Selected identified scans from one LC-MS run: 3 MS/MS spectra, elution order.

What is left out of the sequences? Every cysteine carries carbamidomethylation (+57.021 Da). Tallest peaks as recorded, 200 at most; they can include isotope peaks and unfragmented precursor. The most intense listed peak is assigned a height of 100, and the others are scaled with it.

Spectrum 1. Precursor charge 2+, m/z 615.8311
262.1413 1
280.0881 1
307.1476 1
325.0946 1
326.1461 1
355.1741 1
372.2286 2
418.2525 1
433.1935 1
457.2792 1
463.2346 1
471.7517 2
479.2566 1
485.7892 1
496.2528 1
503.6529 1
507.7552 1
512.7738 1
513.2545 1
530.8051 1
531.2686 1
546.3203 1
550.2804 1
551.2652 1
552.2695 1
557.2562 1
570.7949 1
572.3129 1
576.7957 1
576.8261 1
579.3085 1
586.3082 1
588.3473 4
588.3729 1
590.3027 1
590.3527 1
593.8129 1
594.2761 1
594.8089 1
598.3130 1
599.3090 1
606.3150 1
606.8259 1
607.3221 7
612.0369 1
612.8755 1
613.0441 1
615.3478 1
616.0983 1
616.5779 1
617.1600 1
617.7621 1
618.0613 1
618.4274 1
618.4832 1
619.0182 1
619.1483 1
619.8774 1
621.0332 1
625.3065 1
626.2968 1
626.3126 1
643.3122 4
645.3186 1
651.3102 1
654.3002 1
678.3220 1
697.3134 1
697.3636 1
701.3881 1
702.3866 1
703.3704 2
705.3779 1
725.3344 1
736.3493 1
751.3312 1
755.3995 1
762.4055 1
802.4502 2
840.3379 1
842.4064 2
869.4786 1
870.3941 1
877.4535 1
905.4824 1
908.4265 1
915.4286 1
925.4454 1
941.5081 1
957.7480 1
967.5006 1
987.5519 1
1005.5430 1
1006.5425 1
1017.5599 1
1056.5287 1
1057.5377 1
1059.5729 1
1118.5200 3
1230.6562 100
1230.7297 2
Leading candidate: GNTRVDAQTIR
ID confidence: strong, 90%
Mods: none
Bonds covered: 4 of 10
Neutral mass: 1229.648 Da
Assignments:
y5	588.3473
precursor-H2O^2	606.8259
precursor-NH3^2	607.3221
b6-H2O	625.3065
b6	643.3122
y6	703.3704
b8	842.4064
b9-H2O	925.4454
y8-NH3	941.5081
b10	1056.5287
precursor	1230.6562

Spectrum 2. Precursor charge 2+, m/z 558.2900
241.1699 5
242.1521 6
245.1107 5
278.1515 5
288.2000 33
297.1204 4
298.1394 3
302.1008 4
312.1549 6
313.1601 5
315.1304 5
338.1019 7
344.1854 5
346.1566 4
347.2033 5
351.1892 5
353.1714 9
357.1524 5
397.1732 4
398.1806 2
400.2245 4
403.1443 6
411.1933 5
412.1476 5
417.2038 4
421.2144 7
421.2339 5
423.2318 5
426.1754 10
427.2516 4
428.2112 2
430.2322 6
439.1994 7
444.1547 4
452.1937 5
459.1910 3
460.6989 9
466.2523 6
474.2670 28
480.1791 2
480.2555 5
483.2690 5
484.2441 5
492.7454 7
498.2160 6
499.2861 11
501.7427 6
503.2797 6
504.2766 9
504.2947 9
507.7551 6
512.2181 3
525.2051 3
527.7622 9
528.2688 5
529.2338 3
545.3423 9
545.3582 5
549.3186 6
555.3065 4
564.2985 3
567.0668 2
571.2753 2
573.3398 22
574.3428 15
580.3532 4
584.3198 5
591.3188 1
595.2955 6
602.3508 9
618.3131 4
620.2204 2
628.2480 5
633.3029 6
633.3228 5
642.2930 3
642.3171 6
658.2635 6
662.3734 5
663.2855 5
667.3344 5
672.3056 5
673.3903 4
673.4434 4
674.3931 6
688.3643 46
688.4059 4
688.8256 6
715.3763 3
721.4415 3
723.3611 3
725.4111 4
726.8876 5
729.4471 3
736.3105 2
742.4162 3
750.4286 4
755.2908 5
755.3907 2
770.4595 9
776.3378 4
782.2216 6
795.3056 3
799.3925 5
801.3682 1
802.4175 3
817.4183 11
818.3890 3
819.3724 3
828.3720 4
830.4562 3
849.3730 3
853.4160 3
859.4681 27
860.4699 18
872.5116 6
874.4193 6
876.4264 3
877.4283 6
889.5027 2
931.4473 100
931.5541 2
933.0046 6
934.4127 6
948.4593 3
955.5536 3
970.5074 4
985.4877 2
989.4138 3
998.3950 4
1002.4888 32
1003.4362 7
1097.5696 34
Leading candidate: LAGGEDVADLR
ID confidence: very strong, 99%
Mods: none
Bonds covered: 8 of 10
Neutral mass: 1114.565 Da
Assignments:
b3	242.1521
y2	288.2000
int. GED	302.1008
int. AGGE	315.1304
b5	428.2112
y4	474.2670
y10-H2O^2	492.7454
y10^2	501.7427
y5	573.3398
y5 M+1	574.3428
b7	642.3171
y6	688.3643
y7-H2O	799.3925
y7	817.4183
b9	828.3720
y8	874.4193
y9	931.4473
y10	1002.4888

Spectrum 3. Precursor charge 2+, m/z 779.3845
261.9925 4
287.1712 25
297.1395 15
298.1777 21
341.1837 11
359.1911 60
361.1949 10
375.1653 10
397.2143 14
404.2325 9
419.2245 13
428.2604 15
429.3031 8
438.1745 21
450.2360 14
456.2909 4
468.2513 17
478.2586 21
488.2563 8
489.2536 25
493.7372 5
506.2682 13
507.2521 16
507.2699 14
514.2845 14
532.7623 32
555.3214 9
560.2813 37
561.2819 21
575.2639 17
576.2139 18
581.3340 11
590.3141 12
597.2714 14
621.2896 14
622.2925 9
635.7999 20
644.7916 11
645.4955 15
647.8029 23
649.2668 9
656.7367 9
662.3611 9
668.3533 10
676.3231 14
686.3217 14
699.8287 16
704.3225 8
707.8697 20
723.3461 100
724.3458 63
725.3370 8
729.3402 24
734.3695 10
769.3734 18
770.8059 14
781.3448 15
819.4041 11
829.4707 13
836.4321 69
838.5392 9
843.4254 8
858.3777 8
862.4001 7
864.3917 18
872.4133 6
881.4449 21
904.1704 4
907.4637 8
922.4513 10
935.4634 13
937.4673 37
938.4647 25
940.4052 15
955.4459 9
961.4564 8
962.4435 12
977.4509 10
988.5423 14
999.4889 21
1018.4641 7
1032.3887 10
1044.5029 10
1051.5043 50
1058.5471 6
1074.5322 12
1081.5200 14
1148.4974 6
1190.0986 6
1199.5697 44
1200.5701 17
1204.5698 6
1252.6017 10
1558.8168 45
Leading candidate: SSLAFDTIYAEGQR
ID confidence: very strong, 99%
Mods: none
Bonds covered: 7 of 13
Neutral mass: 1556.754 Da
Assignments:
b4-H2O	341.1837
b4	359.1911
b5-H2O	488.2563
b5	506.2682
y5	560.2813
y5 M+1	561.2819
b6	621.2896
b6 M+1	622.2925
y11^2	635.7999
b7-H2O	704.3225
y6	723.3461
y6 M+1	724.3458
y7-NH3	819.4041
y7	836.4321
y8	937.4673
y8 M+1	938.4647
b10-H2O	1051.5043
y10	1199.5697
y10 M+1	1200.5701
y11-H2O	1252.6017

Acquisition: This sample is of Brucella abortus origin. Sample details: material: cell lysate; extract: Strep-tag affinity pull-down of MpcA (MagStrep XT beads). The digest was prepared with trypsin. The mass spectrometer used for acquisition was timsTOF Pro.